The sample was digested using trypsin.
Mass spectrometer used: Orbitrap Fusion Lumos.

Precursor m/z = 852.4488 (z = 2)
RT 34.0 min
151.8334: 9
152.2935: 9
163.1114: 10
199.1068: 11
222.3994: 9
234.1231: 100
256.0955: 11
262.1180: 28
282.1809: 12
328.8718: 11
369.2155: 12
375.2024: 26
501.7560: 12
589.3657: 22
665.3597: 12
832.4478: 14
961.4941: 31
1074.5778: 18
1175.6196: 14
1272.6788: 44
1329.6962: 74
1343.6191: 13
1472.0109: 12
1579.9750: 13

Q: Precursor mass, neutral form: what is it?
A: Computed: 1702.883 Da. Method: (m/z − 1.00728) × 2.

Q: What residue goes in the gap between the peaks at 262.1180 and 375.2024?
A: gap=113.0844; residue=leucine or isoleucine (L/I); residue mass=113.0841

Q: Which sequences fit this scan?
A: NFLGPTLENEGLGSKK
Confidence: 99%
Also possible: none

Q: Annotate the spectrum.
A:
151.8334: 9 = none
152.2935: 9 = none
163.1114: 10 = none
199.1068: 11 = PT internal
222.3994: 9 = none
234.1231: 100 = a2
256.0955: 11 = none
262.1180: 28 = b2
282.1809: 12 = none
328.8718: 11 = none
369.2155: 12 = LGPT internal
375.2024: 26 = b3
501.7560: 12 = none
589.3657: 22 = y6
665.3597: 12 = y13++
832.4478: 14 = y8
961.4941: 31 = y9
1074.5778: 18 = y10
1175.6196: 14 = y11
1272.6788: 44 = y12
1329.6962: 74 = y13
1343.6191: 13 = none
1472.0109: 12 = none
1579.9750: 13 = none